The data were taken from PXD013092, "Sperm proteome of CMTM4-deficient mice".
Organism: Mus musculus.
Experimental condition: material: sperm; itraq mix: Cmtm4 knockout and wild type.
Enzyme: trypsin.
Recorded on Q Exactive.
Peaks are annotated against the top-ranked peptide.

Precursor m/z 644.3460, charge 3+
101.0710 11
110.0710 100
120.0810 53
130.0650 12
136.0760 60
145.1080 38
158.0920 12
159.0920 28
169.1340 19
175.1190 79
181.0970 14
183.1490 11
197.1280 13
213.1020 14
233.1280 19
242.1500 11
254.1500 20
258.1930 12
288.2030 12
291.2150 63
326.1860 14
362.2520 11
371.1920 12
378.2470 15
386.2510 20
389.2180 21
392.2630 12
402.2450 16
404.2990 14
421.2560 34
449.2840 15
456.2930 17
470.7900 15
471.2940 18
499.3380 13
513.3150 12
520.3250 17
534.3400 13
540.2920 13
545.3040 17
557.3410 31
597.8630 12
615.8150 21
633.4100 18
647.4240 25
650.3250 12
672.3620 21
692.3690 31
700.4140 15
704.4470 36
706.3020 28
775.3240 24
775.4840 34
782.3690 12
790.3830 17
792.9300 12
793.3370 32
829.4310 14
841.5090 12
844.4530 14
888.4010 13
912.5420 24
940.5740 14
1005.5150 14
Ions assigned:
110.0710: H immonium
175.1190: y1
120.0810: F immonium
145.1080: intact tag
775.4840: y6
793.3370: b6
706.3020: b5
647.4240: y5
775.3240: b6-H2O
912.5420: y7
389.2180: QLF internal
829.4310: b13^2
534.3400: y4
888.4010: b7-H2O
158.0920: y1-NH3
513.3150: y8^2
101.0710: Q immonium
Best match: [iTRAQ4plex]-SETEDSILHQLFIVR (confidence 99%)
Modifications: an iTRAQ 4-plex tag on the N-terminus | Formula: C83[13C]3H139N22[15N]O27 | Calculated monoisotopic mass: 1930.0282 Da | Precursor mass error: -6.2 ppm | Matched intensity: 38% | From protein: DCC-interacting protein 13-alpha (Appl1, Q8K3H0) | Position in protein: 490-504 | Taxon: Mus musculus | Precursor neutral mass: 1930.016 Da